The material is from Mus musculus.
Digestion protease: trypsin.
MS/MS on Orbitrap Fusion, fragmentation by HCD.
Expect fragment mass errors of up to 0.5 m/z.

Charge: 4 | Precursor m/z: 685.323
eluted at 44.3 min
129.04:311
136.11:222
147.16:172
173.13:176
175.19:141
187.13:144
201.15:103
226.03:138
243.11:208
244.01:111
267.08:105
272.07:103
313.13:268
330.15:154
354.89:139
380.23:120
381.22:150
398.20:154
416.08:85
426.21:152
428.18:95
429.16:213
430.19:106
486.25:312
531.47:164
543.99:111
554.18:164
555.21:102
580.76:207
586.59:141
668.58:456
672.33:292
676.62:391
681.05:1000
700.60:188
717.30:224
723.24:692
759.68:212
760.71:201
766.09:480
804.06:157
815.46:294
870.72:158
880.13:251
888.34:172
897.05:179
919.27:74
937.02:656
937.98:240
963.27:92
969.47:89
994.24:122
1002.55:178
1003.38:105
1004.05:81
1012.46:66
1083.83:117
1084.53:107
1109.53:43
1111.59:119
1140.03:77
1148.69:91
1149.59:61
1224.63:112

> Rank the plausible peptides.
QNSLEYMDQNDDRLKSEADTLPR
Confidence: very high

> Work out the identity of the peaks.
136.11 (Y immonium), 175.19 (y1), 226.03 (b2-NH3), 243.11 (b2), 272.07 (y2), 313.13 (b3-NH3), 330.15 (b3), 426.21 (b4-NH3), 486.25 (y4), 554.18 (b5-H2O), 668.58 (y17^3), 672.33 (y6), 681.05 (p-H2O^4), 717.30 (b6-H2O or y18-H2O^3), 723.24 (y18^3), 766.09 (y19^3), 815.46 (y14^2), 888.34 (y8), 937.02 (y16^2), 963.27 (b8-H2O), 969.47 (b16^2), 1002.55 (y17^2), 1109.53 (b9), 1111.59 (y10-H2O), 1148.69 (y19^2)

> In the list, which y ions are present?
y1, y2, y4, y6, y8, y14, y16, y17, y18 and y19.

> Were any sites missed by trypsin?
2 found, after R13 and K15.

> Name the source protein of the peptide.
Hepatic and glial cell adhesion molecule (Hepacam, Q640R3), residues 278 to 300.

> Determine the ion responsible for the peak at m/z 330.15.
m/z 330.15 corresponds to b3, i.e. the first 3 residues (QNS), charge 1+.